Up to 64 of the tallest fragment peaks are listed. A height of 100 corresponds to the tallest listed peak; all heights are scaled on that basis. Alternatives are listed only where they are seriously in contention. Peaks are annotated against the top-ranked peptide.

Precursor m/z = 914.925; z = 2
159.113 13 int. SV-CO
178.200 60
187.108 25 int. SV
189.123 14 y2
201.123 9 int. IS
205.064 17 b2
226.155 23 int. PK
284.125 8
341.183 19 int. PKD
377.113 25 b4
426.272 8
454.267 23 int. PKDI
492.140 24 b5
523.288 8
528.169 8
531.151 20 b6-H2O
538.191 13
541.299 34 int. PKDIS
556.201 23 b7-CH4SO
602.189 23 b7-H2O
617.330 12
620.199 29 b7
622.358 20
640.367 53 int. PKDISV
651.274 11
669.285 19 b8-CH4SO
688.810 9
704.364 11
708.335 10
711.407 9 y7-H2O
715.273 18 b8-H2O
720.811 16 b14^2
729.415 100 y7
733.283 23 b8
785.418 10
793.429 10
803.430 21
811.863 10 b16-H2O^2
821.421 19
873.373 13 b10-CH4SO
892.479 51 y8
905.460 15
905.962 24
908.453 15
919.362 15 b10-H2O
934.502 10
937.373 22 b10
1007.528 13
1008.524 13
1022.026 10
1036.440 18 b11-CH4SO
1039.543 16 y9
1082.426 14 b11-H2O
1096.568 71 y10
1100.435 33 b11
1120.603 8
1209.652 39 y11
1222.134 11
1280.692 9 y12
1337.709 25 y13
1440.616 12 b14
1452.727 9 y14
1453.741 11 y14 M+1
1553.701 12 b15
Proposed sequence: M[Oxidation]GGDDGALGFYPKDISVA
Match probability: 0.99
Calculated mass: 1827.8349 Da
Bonds covered: 12 of 17
Taxon: Physcomitrium patens
Precursor neutral mass: 1827.835 Da

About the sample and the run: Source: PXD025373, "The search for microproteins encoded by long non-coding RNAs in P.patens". The sample comes from Physcomitrium patens. Conditions of this sample: material: gametophore; extract: endogenous peptides. Digestion: none; peptides measured without protease treatment. Setup: Q Exactive HF, HCD.